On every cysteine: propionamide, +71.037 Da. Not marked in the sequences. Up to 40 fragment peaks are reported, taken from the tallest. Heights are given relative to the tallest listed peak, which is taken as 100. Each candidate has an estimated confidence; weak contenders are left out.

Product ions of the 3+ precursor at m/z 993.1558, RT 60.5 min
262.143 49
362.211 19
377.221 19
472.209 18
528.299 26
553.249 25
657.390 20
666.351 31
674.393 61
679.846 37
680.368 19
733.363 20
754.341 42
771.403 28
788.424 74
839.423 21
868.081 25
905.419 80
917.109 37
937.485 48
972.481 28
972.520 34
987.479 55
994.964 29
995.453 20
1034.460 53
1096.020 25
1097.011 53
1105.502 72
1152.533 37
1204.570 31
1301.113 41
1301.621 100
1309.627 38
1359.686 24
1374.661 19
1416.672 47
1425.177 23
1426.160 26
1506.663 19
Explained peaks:
- 262.143: y2 +DK
- 733.363: y6
- 905.419: y8 +GD
- 1034.460: y9 +E
- 1105.502: y10 +A
- 553.249: y10++
- 1204.570: y11 +V
- 1506.663: y13 +CQ
- 1152.533: y21++
- 1301.113: y24++ +PTV
- 1374.661: y25++ +F
- 1425.177: y26++ +T
- 377.221: b3 +KTF
- 674.393: b6 +PTV
- 788.424: b7 +N
- 972.520: b9 +PS
- 679.846: b13++
- 972.481: b18++
- 994.964: y18-NH3++
- 1416.672: y26-NH3++
- 771.403: b7-NH3
- 987.479: precursor-NH3+++
- 1301.621: y24++ M+1
Putative IDs:
* KTFPTVNPSTGEVICQVAEGDKEDVDK, 0.99
Mods: only the fixed ones
Monoisotopic mass: 2976.4386 Da
Error: +2.3 ppm
Bonds covered: 14 of 26
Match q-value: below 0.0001
From protein: Aldehyde dehydrogenase, mitochondrial (ALDH2, P05091)
Residues: 52-78
Protein's organism: Homo sapiens
Residues the ladder does not order: P4-V6, P8-S9, T10-V13, C15-Q16, G20-D21, K22-V25, D26-K27

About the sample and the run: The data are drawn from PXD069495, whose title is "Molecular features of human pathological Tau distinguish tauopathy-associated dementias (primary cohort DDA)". Derived from Homo sapiens. Cleavage enzyme: trypsin. Instrument: timsTOF Pro.